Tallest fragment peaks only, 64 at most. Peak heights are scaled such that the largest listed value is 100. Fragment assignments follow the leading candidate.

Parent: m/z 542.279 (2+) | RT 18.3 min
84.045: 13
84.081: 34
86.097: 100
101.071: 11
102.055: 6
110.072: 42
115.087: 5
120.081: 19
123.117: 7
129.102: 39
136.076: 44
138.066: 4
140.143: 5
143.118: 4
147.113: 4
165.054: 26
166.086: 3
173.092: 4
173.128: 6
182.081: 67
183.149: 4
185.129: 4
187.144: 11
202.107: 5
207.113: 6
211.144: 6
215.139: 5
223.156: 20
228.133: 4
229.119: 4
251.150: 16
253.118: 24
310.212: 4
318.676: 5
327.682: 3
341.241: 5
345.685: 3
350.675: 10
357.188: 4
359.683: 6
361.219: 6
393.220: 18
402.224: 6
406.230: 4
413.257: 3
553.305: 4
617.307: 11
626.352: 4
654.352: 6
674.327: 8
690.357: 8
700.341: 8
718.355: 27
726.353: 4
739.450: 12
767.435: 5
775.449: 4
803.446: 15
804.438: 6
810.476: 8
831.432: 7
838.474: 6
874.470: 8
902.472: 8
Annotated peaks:
y1: 182.081
y2: 253.118
b3: 357.188
b5: 617.307
b6: 718.355
b6²⁺: 359.683
b7: 831.432
b8: 902.472
b5-CH4SO: 553.305
b6-CH4SO: 654.352
b6-H2O: 700.341
b6-H2O²⁺: 350.675
b8-CH4SO: 838.474
a2: 173.092
a6: 690.357
a7: 803.446
internal-IA: 185.129
internal-TI-CO: 187.144
internal-TI: 215.139
immonium E-H2O: 84.045
immonium L/I: 86.097
immonium E: 102.055
immonium Y: 136.076
First choice: AERLM[Oxidation]TIAY
Posterior probability: 99%
Bonds covered: 5 of 8
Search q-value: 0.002
From protein: Voltage-gated potassium channel subunit beta-1 (KCNAB1, Q14722)
Position in protein: 121-129

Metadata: Source organism: Homo sapiens. The sample: material: kidney tumour tissue; clinical group: renal cell carcinoma; extract: HLA class I immunopeptides (W6/32 immunoprecipitation); fraction: 4. The spectra come from peptides that were not subjected to protease digestion. For these measurements the instrument was Q Exactive HF.